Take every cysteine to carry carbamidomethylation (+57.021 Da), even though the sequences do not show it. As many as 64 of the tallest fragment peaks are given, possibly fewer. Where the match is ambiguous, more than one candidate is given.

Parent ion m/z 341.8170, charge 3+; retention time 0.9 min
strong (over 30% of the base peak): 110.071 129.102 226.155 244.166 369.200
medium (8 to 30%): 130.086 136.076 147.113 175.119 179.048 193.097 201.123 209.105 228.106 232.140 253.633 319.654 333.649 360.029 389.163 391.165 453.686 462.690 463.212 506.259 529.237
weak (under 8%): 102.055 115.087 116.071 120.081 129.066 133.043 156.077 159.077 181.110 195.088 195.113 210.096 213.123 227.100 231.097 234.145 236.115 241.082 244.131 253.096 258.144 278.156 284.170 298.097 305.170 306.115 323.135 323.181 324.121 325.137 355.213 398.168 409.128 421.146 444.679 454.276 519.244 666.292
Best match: VEECHHGR 90%
Modified residues: only the fixed ones | Mass error: -5.9 ppm | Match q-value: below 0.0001 | Source protein: Protein ITPRID2 (ITPRID2, P28290) | Taxon: Homo sapiens | Precursor neutral mass: 1022.429 Da
Peak identities: Imm-E 102.055, Imm-H 110.071, Imm-C(cam) 133.043, y1 175.119, a2 201.123, y2 232.140, y4++ 253.633, y5-NH3++ 325.137, y5++ 333.649, y3 369.200, y6-H2O++ 389.163, y6++ 398.168, y7-H2O++ 453.686, y7++ 462.690, y4 506.259, y5 666.292

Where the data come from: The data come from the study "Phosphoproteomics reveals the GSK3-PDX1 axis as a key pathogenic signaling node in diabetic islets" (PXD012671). Species in the dataset: Homo sapiens and Mus musculus. Sample details: material: pancreatic islets. Digest: trypsin. Fragmentation: HCD; instrument: Q Exactive.